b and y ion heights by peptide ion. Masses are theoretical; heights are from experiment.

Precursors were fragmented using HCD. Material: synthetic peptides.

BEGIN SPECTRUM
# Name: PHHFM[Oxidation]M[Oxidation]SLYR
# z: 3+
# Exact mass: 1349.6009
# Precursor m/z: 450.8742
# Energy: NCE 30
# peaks
m/z:175.119 | intensity:75 | assignment:y1+
m/z:235.119 | intensity:87 | assignment:b2+
m/z:260.127 | intensity:26 | assignment:b4++
m/z:333.644 | intensity:23 | assignment:b5++
m/z:338.182 | intensity:82 | assignment:y2+
m/z:343.171 | intensity:17 | assignment:y5++
m/z:372.178 | intensity:62 | assignment:b3+
m/z:407.162 | intensity:21 | assignment:b6++
m/z:490.222 | intensity:19 | assignment:y7++
m/z:519.246 | intensity:14 | assignment:b4+
m/z:538.298 | intensity:100 | assignment:y4+
m/z:558.752 | intensity:28 | assignment:y8++
m/z:627.281 | intensity:41 | assignment:y9++
m/z:685.334 | intensity:24 | assignment:y5+
END SPECTRUM

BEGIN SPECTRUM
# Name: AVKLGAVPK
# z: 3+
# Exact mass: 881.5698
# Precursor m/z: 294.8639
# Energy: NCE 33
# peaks
m/z:122.586 | intensity:2 | assignment:y2++
m/z:147.113 | intensity:23 | assignment:y1+
m/z:171.113 | intensity:10 | assignment:b2+
m/z:244.166 | intensity:100 | assignment:y2+
m/z:299.208 | intensity:2 | assignment:b3+
m/z:343.234 | intensity:4 | assignment:y3+
m/z:356.739 | intensity:3 | assignment:y7++
m/z:406.274 | intensity:1 | assignment:y8++
m/z:412.292 | intensity:1 | assignment:b4+
m/z:414.271 | intensity:1 | assignment:y4+
m/z:469.313 | intensity:12 | assignment:b5+
m/z:471.293 | intensity:7 | assignment:y5+
m/z:540.350 | intensity:4 | assignment:b6+
m/z:584.377 | intensity:8 | assignment:y6+
m/z:712.472 | intensity:1 | assignment:y7+
END SPECTRUM

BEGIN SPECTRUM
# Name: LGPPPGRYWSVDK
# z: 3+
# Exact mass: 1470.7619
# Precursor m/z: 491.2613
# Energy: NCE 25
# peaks
m/z:147.113 | intensity:5 | assignment:y1+
m/z:171.113 | intensity:20 | assignment:b2+
m/z:262.140 | intensity:3 | assignment:y2+
m/z:268.166 | intensity:3 | assignment:b3+
m/z:317.663 | intensity:1 | assignment:y5++
m/z:361.208 | intensity:1 | assignment:y3+
m/z:365.218 | intensity:1 | assignment:b4+
m/z:419.732 | intensity:1 | assignment:b8++
m/z:448.240 | intensity:1 | assignment:y4+
m/z:477.246 | intensity:1 | assignment:y7++
m/z:505.756 | intensity:1 | assignment:y8++
m/z:519.293 | intensity:1 | assignment:b6+
m/z:554.283 | intensity:29 | assignment:y9++
m/z:602.809 | intensity:96 | assignment:y10++
m/z:634.320 | intensity:1 | assignment:y5+
m/z:651.336 | intensity:81 | assignment:y11++
m/z:663.336 | intensity:1 | assignment:b12++
m/z:679.846 | intensity:100 | assignment:y12++
m/z:797.383 | intensity:1 | assignment:y6+
m/z:1010.505 | intensity:1 | assignment:y8+
m/z:1107.558 | intensity:3 | assignment:y9+
m/z:1204.611 | intensity:2 | assignment:y10+
END SPECTRUM

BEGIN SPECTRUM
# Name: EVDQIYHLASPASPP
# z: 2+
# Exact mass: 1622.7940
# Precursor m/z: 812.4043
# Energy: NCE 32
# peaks
m/z:116.071 | intensity:9 | assignment:y1+
m/z:213.123 | intensity:100 | assignment:y2+
m/z:300.155 | intensity:6 | assignment:y3+
m/z:468.245 | intensity:2 | assignment:y5+
m/z:585.288 | intensity:3 | assignment:b5+
m/z:885.410 | intensity:11 | assignment:b7+
m/z:998.494 | intensity:13 | assignment:b8+
m/z:1069.531 | intensity:12 | assignment:b9+
m/z:1156.563 | intensity:11 | assignment:b10+
m/z:1411.685 | intensity:6 | assignment:b13+
END SPECTRUM

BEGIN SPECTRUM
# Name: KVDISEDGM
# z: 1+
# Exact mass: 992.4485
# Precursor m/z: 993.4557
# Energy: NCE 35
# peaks
m/z:150.058 | intensity:9 | assignment:y1+
m/z:207.080 | intensity:9 | assignment:y2+
m/z:228.171 | intensity:14 | assignment:b2+
m/z:322.107 | intensity:18 | assignment:y3+
m/z:343.198 | intensity:100 | assignment:b3+
m/z:451.149 | intensity:5 | assignment:y4+
m/z:456.282 | intensity:51 | assignment:b4+
m/z:538.181 | intensity:13 | assignment:y5+
m/z:543.314 | intensity:18 | assignment:b5+
m/z:651.265 | intensity:6 | assignment:y6+
m/z:672.356 | intensity:24 | assignment:b6+
m/z:766.292 | intensity:3 | assignment:y7+
m/z:787.383 | intensity:44 | assignment:b7+
m/z:844.405 | intensity:7 | assignment:b8+
END SPECTRUM

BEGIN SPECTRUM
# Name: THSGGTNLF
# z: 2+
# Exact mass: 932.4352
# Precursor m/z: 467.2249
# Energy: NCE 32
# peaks
m/z:166.086 | intensity:72 | assignment:y1+
m/z:239.114 | intensity:31 | assignment:b2+
m/z:279.170 | intensity:8 | assignment:y2+
m/z:326.146 | intensity:12 | assignment:b3+
m/z:383.167 | intensity:4 | assignment:b4+
m/z:416.701 | intensity:2 | assignment:y8++
m/z:440.189 | intensity:13 | assignment:b5+
m/z:541.237 | intensity:16 | assignment:b6+
m/z:655.279 | intensity:100 | assignment:b7+
m/z:768.363 | intensity:18 | assignment:b8+
END SPECTRUM

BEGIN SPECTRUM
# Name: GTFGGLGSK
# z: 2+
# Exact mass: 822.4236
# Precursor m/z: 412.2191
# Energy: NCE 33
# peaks
m/z:147.113 | intensity:9 | assignment:y1+
m/z:159.076 | intensity:16 | assignment:b2+
m/z:234.145 | intensity:13 | assignment:y2+
m/z:291.166 | intensity:34 | assignment:y3+
m/z:333.184 | intensity:6 | assignment:y7++
m/z:404.250 | intensity:11 | assignment:y4+
m/z:461.272 | intensity:25 | assignment:y5+
m/z:518.293 | intensity:100 | assignment:y6+
m/z:665.362 | intensity:58 | assignment:y7+
END SPECTRUM

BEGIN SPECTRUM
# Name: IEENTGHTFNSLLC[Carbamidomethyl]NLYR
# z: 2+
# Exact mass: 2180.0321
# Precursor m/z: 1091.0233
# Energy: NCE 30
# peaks
m/z:175.119 | intensity:44 | assignment:y1+
m/z:243.134 | intensity:21 | assignment:b2+
m/z:338.182 | intensity:24 | assignment:y2+
m/z:372.177 | intensity:9 | assignment:b3+
m/z:451.266 | intensity:13 | assignment:y3+
m/z:486.219 | intensity:8 | assignment:b4+
m/z:565.309 | intensity:24 | assignment:y4+
m/z:587.267 | intensity:11 | assignment:b5+
m/z:644.289 | intensity:9 | assignment:b6+
m/z:725.340 | intensity:52 | assignment:y5+
m/z:769.383 | intensity:32 | assignment:y12++
m/z:781.348 | intensity:62 | assignment:b7+
m/z:797.893 | intensity:16 | assignment:y13++
m/z:838.424 | intensity:45 | assignment:y6+
m/z:848.417 | intensity:31 | assignment:y14++
m/z:882.395 | intensity:45 | assignment:b8+
m/z:905.439 | intensity:35 | assignment:y15++
m/z:951.508 | intensity:20 | assignment:y7+
m/z:969.960 | intensity:48 | assignment:y16++
m/z:1029.464 | intensity:13 | assignment:b9+
m/z:1034.481 | intensity:27 | assignment:y17++
m/z:1038.540 | intensity:53 | assignment:y8+
m/z:1143.506 | intensity:17 | assignment:b10+
m/z:1152.583 | intensity:61 | assignment:y9+
m/z:1230.539 | intensity:4 | assignment:b11+
m/z:1299.651 | intensity:81 | assignment:y10+
m/z:1343.623 | intensity:10 | assignment:b12+
m/z:1400.699 | intensity:100 | assignment:y11+
m/z:1456.707 | intensity:11 | assignment:b13+
m/z:1537.758 | intensity:23 | assignment:y12+
m/z:1594.779 | intensity:29 | assignment:y13+
m/z:1695.827 | intensity:7 | assignment:y14+
END SPECTRUM

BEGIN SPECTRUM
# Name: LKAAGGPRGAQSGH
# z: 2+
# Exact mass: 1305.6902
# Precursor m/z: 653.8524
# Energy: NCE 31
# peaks
m/z:156.077 | intensity:100 | assignment:y1+
m/z:213.098 | intensity:27 | assignment:y2+
m/z:242.186 | intensity:34 | assignment:b2+
m/z:300.130 | intensity:27 | assignment:y3+
m/z:313.223 | intensity:19 | assignment:b3+
m/z:384.261 | intensity:8 | assignment:b4+
m/z:428.189 | intensity:4 | assignment:y4+
m/z:433.715 | intensity:1 | assignment:y9++
m/z:441.282 | intensity:4 | assignment:b5+
m/z:462.226 | intensity:4 | assignment:y10++
m/z:497.744 | intensity:19 | assignment:y11++
m/z:498.303 | intensity:3 | assignment:b6+
m/z:499.226 | intensity:2 | assignment:y5+
m/z:504.291 | intensity:2 | assignment:b11++
m/z:533.263 | intensity:98 | assignment:y12++
m/z:547.807 | intensity:2 | assignment:b12++
m/z:556.247 | intensity:5 | assignment:y6+
m/z:576.318 | intensity:9 | assignment:b13++
m/z:597.310 | intensity:64 | assignment:y13++
m/z:751.457 | intensity:3 | assignment:b8+
m/z:808.479 | intensity:1 | assignment:b9+
m/z:809.401 | intensity:9 | assignment:y8+
m/z:866.423 | intensity:11 | assignment:y9+
m/z:879.516 | intensity:5 | assignment:b10+
m/z:923.444 | intensity:34 | assignment:y10+
m/z:994.481 | intensity:30 | assignment:y11+
m/z:1007.574 | intensity:14 | assignment:b11+
m/z:1065.518 | intensity:70 | assignment:y12+
m/z:1094.607 | intensity:8 | assignment:b12+
m/z:1151.628 | intensity:41 | assignment:b13+
m/z:1193.613 | intensity:1 | assignment:y13+
END SPECTRUM

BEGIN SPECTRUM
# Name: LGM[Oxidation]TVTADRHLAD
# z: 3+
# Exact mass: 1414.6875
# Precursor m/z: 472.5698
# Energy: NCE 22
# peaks
m/z:134.045 | intensity:14 | assignment:y1+
m/z:171.113 | intensity:15 | assignment:b2+
m/z:205.082 | intensity:6 | assignment:y2+
m/z:306.167 | intensity:4 | assignment:y5++
m/z:318.148 | intensity:3 | assignment:b3+
m/z:399.199 | intensity:2 | assignment:y7++
m/z:419.196 | intensity:1 | assignment:b4+
m/z:449.723 | intensity:7 | assignment:y8++
m/z:455.225 | intensity:2 | assignment:y4+
m/z:499.257 | intensity:7 | assignment:y9++
m/z:518.264 | intensity:2 | assignment:b5+
m/z:549.772 | intensity:40 | assignment:b10++
m/z:549.781 | intensity:40 | assignment:y10++
m/z:606.314 | intensity:7 | assignment:b11++
m/z:611.326 | intensity:2 | assignment:y5+
m/z:623.298 | intensity:41 | assignment:y11++
m/z:641.832 | intensity:3 | assignment:b12++
m/z:651.809 | intensity:100 | assignment:y12++
m/z:726.353 | intensity:2 | assignment:y6+
m/z:797.390 | intensity:2 | assignment:y7+
m/z:805.376 | intensity:1 | assignment:b8+
m/z:898.438 | intensity:5 | assignment:y8+
m/z:997.506 | intensity:1 | assignment:y9+
m/z:1098.536 | intensity:1 | assignment:b10+
m/z:1098.554 | intensity:1 | assignment:y10+
END SPECTRUM

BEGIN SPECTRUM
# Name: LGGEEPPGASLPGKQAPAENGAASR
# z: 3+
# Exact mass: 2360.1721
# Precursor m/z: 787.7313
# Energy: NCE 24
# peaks
m/z:171.113 | intensity:3 | assignment:b2+
m/z:228.134 | intensity:3 | assignment:b3+
m/z:357.177 | intensity:8 | assignment:b4+
m/z:436.715 | intensity:5 | assignment:y9++
m/z:461.247 | intensity:1 | assignment:y5+
m/z:472.233 | intensity:2 | assignment:y10++
m/z:486.219 | intensity:17 | assignment:b5+
m/z:536.263 | intensity:1 | assignment:y11++
m/z:575.290 | intensity:2 | assignment:y6+
m/z:583.272 | intensity:3 | assignment:b6+
m/z:628.821 | intensity:1 | assignment:y13++
m/z:677.347 | intensity:17 | assignment:y14++
m/z:680.325 | intensity:1 | assignment:b7+
m/z:704.332 | intensity:1 | assignment:y7+
m/z:709.867 | intensity:1 | assignment:b15++
m/z:733.889 | intensity:2 | assignment:y15++
m/z:737.346 | intensity:1 | assignment:b8+
m/z:745.386 | intensity:6 | assignment:b16++
m/z:775.369 | intensity:1 | assignment:y8+
m/z:777.405 | intensity:6 | assignment:y16++
m/z:808.384 | intensity:3 | assignment:b9+
m/z:812.924 | intensity:2 | assignment:y17++
m/z:841.434 | intensity:3 | assignment:y18++
m/z:872.422 | intensity:14 | assignment:y9+
m/z:889.961 | intensity:16 | assignment:y19++
m/z:895.416 | intensity:2 | assignment:b10+
m/z:938.487 | intensity:100 | assignment:y20++
m/z:943.459 | intensity:3 | assignment:y10+
m/z:1003.008 | intensity:10 | assignment:y21++
m/z:1008.500 | intensity:4 | assignment:b11+
m/z:1067.530 | intensity:1 | assignment:y22++
m/z:1071.518 | intensity:2 | assignment:y11+
m/z:1096.041 | intensity:3 | assignment:y23++
m/z:1124.551 | intensity:6 | assignment:y24++
m/z:1353.687 | intensity:2 | assignment:y14+
END SPECTRUM

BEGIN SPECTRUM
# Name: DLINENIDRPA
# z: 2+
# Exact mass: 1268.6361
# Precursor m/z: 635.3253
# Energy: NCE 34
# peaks
m/z:187.108 | intensity:28 | assignment:y2+
m/z:229.118 | intensity:78 | assignment:b2+
m/z:342.202 | intensity:10 | assignment:b3+
m/z:343.209 | intensity:41 | assignment:y3+
m/z:407.706 | intensity:1 | assignment:y7++
m/z:456.245 | intensity:2 | assignment:b4+
m/z:458.236 | intensity:35 | assignment:y4+
m/z:464.728 | intensity:1 | assignment:y8++
m/z:521.270 | intensity:1 | assignment:y9++
m/z:571.320 | intensity:21 | assignment:y5+
m/z:585.288 | intensity:4 | assignment:b5+
m/z:685.363 | intensity:48 | assignment:y6+
m/z:699.331 | intensity:1 | assignment:b6+
m/z:812.415 | intensity:1 | assignment:b7+
m/z:814.405 | intensity:33 | assignment:y7+
m/z:928.448 | intensity:100 | assignment:y8+
m/z:1041.532 | intensity:18 | assignment:y9+
m/z:1083.543 | intensity:4 | assignment:b9+
END SPECTRUM

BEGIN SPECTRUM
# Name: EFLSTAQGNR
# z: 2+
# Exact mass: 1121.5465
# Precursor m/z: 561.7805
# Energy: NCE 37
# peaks
m/z:175.119 | intensity:13 | assignment:y1+
m/z:277.118 | intensity:28 | assignment:b2+
m/z:346.183 | intensity:20 | assignment:y3+
m/z:474.242 | intensity:21 | assignment:y4+
m/z:545.279 | intensity:40 | assignment:y5+
m/z:646.327 | intensity:40 | assignment:y6+
m/z:733.359 | intensity:100 | assignment:y7+
m/z:846.443 | intensity:42 | assignment:y8+
END SPECTRUM

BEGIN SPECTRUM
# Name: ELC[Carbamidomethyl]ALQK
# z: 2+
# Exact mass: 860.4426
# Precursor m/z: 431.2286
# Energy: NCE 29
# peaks
m/z:147.113 | intensity:31 | assignment:y1+
m/z:243.134 | intensity:7 | assignment:b2+
m/z:275.171 | intensity:30 | assignment:y2+
m/z:310.165 | intensity:22 | assignment:y5++
m/z:366.707 | intensity:1 | assignment:y6++
m/z:388.255 | intensity:43 | assignment:y3+
m/z:459.293 | intensity:79 | assignment:y4+
m/z:474.202 | intensity:3 | assignment:b4+
m/z:619.323 | intensity:100 | assignment:y5+
m/z:732.407 | intensity:4 | assignment:y6+
END SPECTRUM